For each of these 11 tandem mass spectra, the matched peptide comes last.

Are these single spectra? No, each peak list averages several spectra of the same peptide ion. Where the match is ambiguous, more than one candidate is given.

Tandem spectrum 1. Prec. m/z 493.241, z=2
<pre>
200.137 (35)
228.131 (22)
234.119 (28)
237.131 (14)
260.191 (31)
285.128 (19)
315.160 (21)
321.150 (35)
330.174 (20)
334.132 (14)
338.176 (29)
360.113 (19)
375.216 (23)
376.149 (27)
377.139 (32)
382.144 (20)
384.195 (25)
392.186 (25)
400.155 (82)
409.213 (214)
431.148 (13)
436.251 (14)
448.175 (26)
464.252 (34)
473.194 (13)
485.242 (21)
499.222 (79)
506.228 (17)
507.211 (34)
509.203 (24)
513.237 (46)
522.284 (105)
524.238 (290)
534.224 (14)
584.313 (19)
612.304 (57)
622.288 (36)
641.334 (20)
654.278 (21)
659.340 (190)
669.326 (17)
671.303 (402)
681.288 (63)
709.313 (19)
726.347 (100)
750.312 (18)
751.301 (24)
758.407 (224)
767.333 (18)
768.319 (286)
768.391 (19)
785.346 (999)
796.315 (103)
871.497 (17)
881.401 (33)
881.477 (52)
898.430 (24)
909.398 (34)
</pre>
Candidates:
1) SLNFDAYR - 99%
Annotation:
internal LN-CO	200.137
internal LN	228.131
b(3)	315.160
y(2)-NH3	321.150
internal FDA	334.132
y(2)	338.176
internal NFD	377.139
y(3)-NH3	392.186
y(3)	409.213
internal NFDA	448.175
y(4)-H2O	506.228
y(4)-NH3	507.211
y(4)	524.238
y(5)-NH3	654.278
y(5)	671.303
y(6)-H2O	767.333
y(6)-NH3	768.319
y(6)	785.346
y(7)-NH3	881.401
y(7)	898.430

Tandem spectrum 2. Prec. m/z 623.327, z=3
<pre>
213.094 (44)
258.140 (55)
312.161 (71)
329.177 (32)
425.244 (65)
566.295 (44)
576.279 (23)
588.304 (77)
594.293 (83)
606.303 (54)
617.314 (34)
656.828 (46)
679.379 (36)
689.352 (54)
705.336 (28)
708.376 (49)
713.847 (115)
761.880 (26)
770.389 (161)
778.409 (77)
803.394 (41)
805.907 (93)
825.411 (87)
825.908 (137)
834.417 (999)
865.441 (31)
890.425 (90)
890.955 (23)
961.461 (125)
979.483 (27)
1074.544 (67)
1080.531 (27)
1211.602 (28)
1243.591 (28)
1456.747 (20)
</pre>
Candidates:
1) SLGALNTHLASNTYLVGH - 99%
Annotation:
y(2)	213.094
b(3)	258.140
y(3)	312.161
b(4)	329.177
y(4)	425.244
y(5)	588.304
y(11)++	606.303
parent-H2O+++	617.314
y(12)++	656.828
y(6)	689.352
y(13)-NH3++	705.336
y(13)++	713.847
y(14)-NH3++	761.880
y(14)++	770.389
y(7)	803.394
y(15)++	805.907
y(16)-H2O++	825.411
y(16)-NH3++	825.908
y(16)++	834.417
y(8)	890.425
y(17)++	890.955
y(9)	961.461
y(10)	1074.544
y(11)	1211.602

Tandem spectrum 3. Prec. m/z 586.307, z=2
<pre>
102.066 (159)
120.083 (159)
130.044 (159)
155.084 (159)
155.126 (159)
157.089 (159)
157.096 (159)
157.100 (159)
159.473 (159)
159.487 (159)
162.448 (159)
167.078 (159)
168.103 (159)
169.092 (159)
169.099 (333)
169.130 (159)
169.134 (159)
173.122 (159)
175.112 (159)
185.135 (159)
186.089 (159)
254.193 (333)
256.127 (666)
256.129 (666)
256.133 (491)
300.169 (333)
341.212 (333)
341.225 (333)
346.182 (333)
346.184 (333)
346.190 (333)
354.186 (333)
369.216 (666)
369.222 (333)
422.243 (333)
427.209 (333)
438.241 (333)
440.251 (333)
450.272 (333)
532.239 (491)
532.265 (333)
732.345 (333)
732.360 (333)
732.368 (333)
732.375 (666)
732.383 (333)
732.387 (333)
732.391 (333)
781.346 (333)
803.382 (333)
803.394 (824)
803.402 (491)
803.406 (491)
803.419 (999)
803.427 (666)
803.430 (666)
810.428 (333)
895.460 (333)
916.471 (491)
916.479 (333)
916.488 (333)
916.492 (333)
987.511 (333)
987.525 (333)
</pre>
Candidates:
1) SPALASLADGNR - 99%
Annotation:
a(2)	157.096
b(2)-H2O	167.078
b(3)	256.129
y(3)	346.184
b(4)	369.216
b(5)-H2O	422.243
b(5)	440.251
y(7)	732.360
y(8)	803.402
y(9)	916.488
y(10)	987.525

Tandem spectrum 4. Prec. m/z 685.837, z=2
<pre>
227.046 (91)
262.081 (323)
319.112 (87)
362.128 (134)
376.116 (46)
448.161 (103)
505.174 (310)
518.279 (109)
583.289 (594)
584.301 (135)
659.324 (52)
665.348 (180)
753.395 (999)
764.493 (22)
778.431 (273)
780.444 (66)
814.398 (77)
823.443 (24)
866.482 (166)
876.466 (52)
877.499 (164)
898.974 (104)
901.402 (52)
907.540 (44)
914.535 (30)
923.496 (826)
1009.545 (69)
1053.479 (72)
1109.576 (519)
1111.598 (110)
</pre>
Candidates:
1) TC(cam)WGIGLGFGFR - 90%
Annotation:
b(2)	262.081
b(3)	448.161
b(4)	505.174
y(5)	583.289
y(5) 13C	584.301
y(7)	753.395
y(8)	866.482
y(9)	923.496
y(10)	1109.576

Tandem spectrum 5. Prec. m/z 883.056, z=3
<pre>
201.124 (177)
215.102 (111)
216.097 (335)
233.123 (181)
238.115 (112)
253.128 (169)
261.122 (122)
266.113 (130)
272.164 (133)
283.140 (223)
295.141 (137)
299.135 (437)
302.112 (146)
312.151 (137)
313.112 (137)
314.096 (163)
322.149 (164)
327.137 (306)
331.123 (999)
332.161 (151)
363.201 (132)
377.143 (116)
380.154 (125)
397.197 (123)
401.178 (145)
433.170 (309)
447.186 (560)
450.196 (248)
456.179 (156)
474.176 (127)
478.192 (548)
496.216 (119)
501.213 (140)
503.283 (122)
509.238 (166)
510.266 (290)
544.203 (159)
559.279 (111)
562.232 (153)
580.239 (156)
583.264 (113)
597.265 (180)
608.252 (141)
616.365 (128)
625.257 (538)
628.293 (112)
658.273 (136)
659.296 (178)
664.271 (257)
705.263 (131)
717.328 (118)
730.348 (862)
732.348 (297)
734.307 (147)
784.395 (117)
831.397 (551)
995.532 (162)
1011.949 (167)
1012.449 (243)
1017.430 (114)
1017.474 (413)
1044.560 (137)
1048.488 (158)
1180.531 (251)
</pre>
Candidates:
1) TNDFFPYADNPNAYWTGYFTSR - 90%
Annotation:
b(2)	216.097
internal PY-CO	233.123
internal PY	261.122
internal PNA	283.140
internal FF	295.141
b(3)-H2O	313.112
b(3)-NH3	314.096
b(3)	331.123
internal PYA	332.161
y(3)	363.201
internal NDF	377.143
internal PYAD	447.186
a(4)	450.196
b(4)	478.192
y(8)++	509.238
y(4)	510.266
a(5)	597.265
b(5)	625.257
internal PYADNP	658.273
y(6)	730.348
y(7)	831.397
y(17)++	1011.949
y(17)++ 13C	1012.449
y(8)	1017.474
y(9)	1180.531

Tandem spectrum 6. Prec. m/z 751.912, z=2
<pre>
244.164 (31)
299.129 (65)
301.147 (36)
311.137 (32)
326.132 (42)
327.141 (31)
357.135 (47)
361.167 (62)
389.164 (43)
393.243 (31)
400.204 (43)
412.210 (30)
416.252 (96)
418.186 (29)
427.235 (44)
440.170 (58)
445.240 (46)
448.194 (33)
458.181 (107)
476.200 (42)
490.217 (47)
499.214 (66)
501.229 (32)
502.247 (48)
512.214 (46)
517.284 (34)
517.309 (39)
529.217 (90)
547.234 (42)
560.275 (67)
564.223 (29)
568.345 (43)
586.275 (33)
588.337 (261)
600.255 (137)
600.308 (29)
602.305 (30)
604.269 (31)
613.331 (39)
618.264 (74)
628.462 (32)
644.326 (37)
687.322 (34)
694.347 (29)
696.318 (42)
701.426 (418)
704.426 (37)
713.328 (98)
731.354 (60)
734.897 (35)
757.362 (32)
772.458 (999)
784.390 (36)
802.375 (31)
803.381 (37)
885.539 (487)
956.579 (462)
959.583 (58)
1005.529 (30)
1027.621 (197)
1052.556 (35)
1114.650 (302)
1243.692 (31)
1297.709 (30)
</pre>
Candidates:
1) TSAESAALALATVAAR - 99%
Annotation:
a(4)	361.167
b(4)	389.164
y(4)	416.252
a(5)	448.194
b(5)-H2O	458.181
b(5)	476.200
y(5)	517.309
b(6)-H2O	529.217
b(6)	547.234
y(6)	588.337
b(7)-H2O	600.255
y(13)-H2O++	613.331
b(7)	618.264
y(7)	701.426
b(8)-H2O	713.328
b(8)	731.354
y(8)	772.458
b(9)-H2O	784.390
b(9)	802.375
y(9)	885.539
y(10)	956.579
y(11)	1027.621
y(12)	1114.650
y(13)	1243.692
y(14)-NH3	1297.709

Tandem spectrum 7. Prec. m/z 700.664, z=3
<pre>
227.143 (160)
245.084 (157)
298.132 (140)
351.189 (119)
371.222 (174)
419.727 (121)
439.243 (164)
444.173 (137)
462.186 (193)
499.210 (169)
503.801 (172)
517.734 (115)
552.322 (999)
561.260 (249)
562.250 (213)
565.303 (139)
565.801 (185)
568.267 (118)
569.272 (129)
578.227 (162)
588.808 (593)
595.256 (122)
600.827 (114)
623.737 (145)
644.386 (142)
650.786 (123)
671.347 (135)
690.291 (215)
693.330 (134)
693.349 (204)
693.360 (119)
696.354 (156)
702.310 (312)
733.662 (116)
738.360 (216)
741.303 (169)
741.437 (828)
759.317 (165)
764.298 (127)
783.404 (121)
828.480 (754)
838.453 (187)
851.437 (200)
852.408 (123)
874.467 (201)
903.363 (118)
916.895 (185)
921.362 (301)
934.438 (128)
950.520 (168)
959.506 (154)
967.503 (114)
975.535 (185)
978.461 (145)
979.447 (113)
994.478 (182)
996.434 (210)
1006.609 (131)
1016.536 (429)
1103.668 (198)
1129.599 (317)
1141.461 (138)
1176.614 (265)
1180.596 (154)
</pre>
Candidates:
1) QFADVEC(cam)AYGMSPAELLAK - 99%
Annotation:
internal PAE	298.132
y(7)++	371.222
b(4)-H2O	444.173
b(4)	462.186
b(5)	561.260
y(6)	644.386
b(6)	690.291
y(7)	741.437
y(8)	828.480
b(8)-H2O	903.363
b(8)	921.362
y(9)	959.506
y(10)	1016.536
b(10)	1141.461

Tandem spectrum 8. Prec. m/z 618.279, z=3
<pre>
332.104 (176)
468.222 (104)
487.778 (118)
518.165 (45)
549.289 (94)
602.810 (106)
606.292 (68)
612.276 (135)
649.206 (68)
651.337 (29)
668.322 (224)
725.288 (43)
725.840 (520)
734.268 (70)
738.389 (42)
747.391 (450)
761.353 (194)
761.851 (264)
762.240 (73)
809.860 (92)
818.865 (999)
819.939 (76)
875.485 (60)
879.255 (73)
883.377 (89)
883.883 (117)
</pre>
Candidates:
1) SEDADMDDVKPTSLSSR - 99%
Annotation:
b(3)	332.104
y(9)++	487.778
b(5)	518.165
y(5)	549.289
y(11)++	602.810
parent-H2O+++	612.276
b(6)	649.206
y(12)++	668.322
y(13)++	725.840
y(7)	747.391
y(14)++	761.353
y(14)++ 13C	761.851
y(15)-H2O++	809.860
y(15)++	818.865
y(8)	875.485
b(8)	879.255
y(16)++	883.377
y(16)++ 13C	883.883

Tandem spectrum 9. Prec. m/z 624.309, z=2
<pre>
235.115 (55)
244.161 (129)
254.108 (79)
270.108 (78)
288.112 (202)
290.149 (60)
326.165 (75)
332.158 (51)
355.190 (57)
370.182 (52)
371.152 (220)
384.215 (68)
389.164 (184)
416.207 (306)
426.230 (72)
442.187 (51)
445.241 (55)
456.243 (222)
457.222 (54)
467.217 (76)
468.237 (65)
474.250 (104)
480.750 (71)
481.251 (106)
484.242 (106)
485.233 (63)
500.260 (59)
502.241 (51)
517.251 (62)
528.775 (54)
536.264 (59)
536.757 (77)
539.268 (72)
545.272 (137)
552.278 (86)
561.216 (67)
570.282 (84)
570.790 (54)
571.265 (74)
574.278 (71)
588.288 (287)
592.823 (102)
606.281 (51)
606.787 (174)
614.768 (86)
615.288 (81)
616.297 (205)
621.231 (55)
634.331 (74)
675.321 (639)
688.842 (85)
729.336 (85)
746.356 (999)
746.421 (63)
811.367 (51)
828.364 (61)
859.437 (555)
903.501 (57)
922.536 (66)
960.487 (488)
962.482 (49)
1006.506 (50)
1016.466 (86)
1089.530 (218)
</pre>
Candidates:
1) SAETLASATGDPK - 99%
Annotation:
y(2)	244.161
b(3)-H2O	270.108
b(3)	288.112
b(4)-H2O	371.152
b(4)	389.164
y(4)	416.207
a(5)	474.250
y(10)++	480.750
b(5)	502.241
y(5)	517.251
y(11)-H2O++	536.264
y(11)-NH3++	536.757
y(11)++	545.272
y(6)-H2O	570.282
y(6)-NH3	571.265
y(6)	588.288
parent-H2O++	615.288
y(7)	675.321
y(8)-NH3	729.336
y(8)	746.356
y(9)	859.437
y(10)	960.487
y(11)	1089.530

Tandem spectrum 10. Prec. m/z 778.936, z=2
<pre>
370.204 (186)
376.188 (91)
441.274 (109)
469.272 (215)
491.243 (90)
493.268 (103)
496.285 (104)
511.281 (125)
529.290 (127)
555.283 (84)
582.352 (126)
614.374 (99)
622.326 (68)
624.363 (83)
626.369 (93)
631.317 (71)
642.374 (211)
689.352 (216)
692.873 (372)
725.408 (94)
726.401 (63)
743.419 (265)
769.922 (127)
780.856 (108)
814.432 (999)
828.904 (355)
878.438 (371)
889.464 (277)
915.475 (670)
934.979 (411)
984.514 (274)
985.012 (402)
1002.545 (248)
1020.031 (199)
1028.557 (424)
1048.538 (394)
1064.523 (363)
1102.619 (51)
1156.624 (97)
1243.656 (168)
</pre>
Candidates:
1) SLLSQLTPEVISNR - 90%
Annotation:
y(3)	376.188
b(5)-H2O	511.281
b(5)	529.290
a(6)	614.374
y(11)++	622.326
b(6)-H2O	624.363
b(6)	642.374
b(7)-H2O	725.408
b(7)-H2O 13C	726.401
b(7)	743.419
parent-H2O++	769.922
y(7)	814.432
y(8)	915.475
y(9)	1028.557
y(10)	1156.624
y(11)	1243.656

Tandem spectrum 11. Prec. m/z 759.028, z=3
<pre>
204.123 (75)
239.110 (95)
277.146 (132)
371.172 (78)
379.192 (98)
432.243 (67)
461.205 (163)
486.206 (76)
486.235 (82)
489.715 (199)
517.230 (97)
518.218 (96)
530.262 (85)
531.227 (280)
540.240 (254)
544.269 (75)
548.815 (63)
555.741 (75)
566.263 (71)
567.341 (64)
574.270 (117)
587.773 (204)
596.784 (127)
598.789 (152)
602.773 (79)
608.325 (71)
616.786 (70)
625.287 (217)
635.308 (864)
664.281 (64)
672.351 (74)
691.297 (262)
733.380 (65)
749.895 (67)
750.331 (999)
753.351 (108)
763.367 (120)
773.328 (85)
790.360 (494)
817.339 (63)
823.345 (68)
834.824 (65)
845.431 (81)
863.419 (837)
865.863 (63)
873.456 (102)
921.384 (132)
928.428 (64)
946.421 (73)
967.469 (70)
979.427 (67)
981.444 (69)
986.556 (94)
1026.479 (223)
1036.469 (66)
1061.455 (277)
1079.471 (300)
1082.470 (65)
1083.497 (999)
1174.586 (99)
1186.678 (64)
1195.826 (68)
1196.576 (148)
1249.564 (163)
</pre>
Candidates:
1) THTSTYVMGTIGYIDPEYAR - 99%
Annotation:
b(2)	239.110
b(8)++	461.205
b(9)++	489.715
b(10)-H2O++	531.227
b(10)++	540.240
b(11)-H2O++	587.773
b(11)++	596.784
y(10)++	598.789
b(12)++	625.287
y(5)	635.308
b(6)	691.297
y(6)	750.331
parent-NH3+++	753.351
b(14)++	763.367
b(7)	790.360
y(7)	863.419
b(8)	921.384
y(8)	1026.479
b(10)-H2O	1061.455
b(10)	1079.471
y(9)	1083.497
y(10)	1196.576
b(12)	1249.564

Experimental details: Species of origin: Zea mays. Fragment ions were generated by CID.